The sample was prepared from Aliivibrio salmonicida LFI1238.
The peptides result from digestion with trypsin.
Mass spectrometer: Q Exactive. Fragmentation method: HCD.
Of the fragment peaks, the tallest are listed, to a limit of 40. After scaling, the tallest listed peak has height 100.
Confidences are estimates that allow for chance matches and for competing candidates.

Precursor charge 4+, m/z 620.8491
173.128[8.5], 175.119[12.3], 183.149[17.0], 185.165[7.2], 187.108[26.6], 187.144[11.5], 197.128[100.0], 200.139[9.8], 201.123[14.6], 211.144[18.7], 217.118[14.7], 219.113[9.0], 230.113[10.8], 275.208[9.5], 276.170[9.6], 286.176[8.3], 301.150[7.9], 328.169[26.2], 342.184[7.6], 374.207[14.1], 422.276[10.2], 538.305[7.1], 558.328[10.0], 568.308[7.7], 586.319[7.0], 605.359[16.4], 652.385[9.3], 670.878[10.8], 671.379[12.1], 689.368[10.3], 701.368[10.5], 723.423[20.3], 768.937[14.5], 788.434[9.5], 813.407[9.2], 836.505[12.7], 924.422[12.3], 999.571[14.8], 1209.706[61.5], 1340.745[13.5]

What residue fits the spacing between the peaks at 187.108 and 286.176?
The separation is 99.068, consistent with valine (V) at residue mass 99.068.

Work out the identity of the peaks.
275.208 [y2], 422.276 [y3], 652.385 [y5], 723.423 [y6], 836.505 [y7], 999.571 [y8], 1209.706 [y10], 605.359 [y10++], 1340.745 [y11], 670.878 [y11++], 768.937 [y13++], 187.108 [b2], 286.176 [b3], 586.319 [b6], 568.308 [b6-H2O], 813.407 [b9-H2O], 558.328 [a6], 173.128 [int(VT-CO)], 183.149 [int(IP-CO)], 197.128 [int(PV)], 201.123 [int(VT)], 211.144 [int(IP)], 230.113 [int(TQ)], 276.170 [int(FK)], 301.150 [int(TQA)], 328.169 [int(PVM)], 342.184 [int(MPL)], 374.207 [int(PLY)], 538.305 [int(PVMPL)], 689.368 [int(PLYIAM)], 701.368 [int(PVMPLY)], 671.379 [y11++ iso1]

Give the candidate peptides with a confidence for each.
1. SVVTQASSAIPVMPLYIAMVFKK (prob. 0.99)

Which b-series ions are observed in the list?
b2, b3 and b6.